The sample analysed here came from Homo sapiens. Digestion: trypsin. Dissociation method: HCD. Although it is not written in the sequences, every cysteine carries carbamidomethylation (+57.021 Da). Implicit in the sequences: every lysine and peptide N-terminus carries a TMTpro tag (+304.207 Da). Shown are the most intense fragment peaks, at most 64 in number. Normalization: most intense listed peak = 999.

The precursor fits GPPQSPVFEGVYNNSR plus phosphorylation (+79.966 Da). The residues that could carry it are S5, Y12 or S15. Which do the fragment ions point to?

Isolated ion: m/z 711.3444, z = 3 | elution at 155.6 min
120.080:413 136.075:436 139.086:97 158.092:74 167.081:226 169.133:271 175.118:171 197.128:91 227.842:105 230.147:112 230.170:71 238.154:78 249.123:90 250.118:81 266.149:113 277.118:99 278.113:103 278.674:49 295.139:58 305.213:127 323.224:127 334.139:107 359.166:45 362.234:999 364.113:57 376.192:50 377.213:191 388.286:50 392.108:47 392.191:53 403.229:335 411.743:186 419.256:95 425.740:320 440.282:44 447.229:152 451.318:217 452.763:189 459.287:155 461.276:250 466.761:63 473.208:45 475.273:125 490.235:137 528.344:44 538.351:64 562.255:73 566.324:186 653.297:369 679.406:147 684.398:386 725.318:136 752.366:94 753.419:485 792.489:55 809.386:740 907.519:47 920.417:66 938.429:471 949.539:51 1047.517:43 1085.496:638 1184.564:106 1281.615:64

So it is S5: GPPQS(ph)PVFEGVYNNSR. Take y7 at 809.386, y8 at 938.429 and y9 at 1085.496: this evidence fits S5 and not Y12. Supporting ion data: y7 at 809.386, y8 at 938.429 and y9 at 1085.496. Fit: S5, not S15.

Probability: 0.99
Peak labels: b1 (362.234), y7 (809.386), y9 (1085.496), b5-H3PO4 (753.419), y8 (938.429), Imm-Y (136.075), Imm-F (120.080), b4 (684.398), y5 (653.297), int PV-CO (169.133), y1 (175.118), b2 (459.287), y4 (490.235), cleaved tag (305.213), int FEG (334.139), y10 (1184.564), int YN (278.113), int FE (277.118), y6 (752.366), int PV (197.128), int FE-CO (249.123), int YN-CO (250.118), y1-NH3 (158.092), y8-H2O (920.417), y11 (1281.615), b7-H3PO4 (949.539), y3 (376.192), y3-NH3 (359.166), y4-NH3 (473.208), a3 (528.344), b7 (1047.517)